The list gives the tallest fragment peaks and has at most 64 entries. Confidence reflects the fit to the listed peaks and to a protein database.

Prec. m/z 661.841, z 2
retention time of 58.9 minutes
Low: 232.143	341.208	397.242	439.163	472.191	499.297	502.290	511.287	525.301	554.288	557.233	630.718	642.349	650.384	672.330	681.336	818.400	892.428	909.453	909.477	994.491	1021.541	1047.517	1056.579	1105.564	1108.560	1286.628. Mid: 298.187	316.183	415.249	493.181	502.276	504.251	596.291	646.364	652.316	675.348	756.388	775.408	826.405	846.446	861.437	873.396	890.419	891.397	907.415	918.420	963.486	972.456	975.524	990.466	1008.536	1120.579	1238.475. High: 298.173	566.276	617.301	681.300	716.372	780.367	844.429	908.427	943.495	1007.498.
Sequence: TTIVQVDMM[+15.9949]IR (possible, 60%) or TTIVQVDM[+15.9949]MIR (unlikely, 35%)
Localization is not certain.
Observed mass: 1321.667 Da
Ions assigned, taking the likeliest candidate: b3-H2O 298.173; b3 316.183; b4-H2O 397.242; b4 415.249; y4-CH4SO 502.276; y8^2 504.251; b5-H2O 525.301; y4 566.276; y5-CH4SO 617.301; y5 681.300; y6-CH4SO 716.372; y6 780.367; y7-CH4SO 844.429; y7-H2O 890.419; y7-NH3 891.397; y7 908.427; y8-CH4SO 943.495; y8-NH3 990.466; y8 1007.498; y9-CH4SO 1056.579; y9 1120.579

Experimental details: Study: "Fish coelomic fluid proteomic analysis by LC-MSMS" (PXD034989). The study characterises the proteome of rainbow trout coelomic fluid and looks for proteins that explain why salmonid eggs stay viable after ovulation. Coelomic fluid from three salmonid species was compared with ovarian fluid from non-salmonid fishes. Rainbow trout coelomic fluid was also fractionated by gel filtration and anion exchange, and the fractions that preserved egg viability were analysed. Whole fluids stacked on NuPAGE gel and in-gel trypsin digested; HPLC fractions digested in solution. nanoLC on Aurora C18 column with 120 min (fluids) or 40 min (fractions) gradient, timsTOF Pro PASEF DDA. Protease: trypsin. Instrument of acquisition: timsTOF Pro.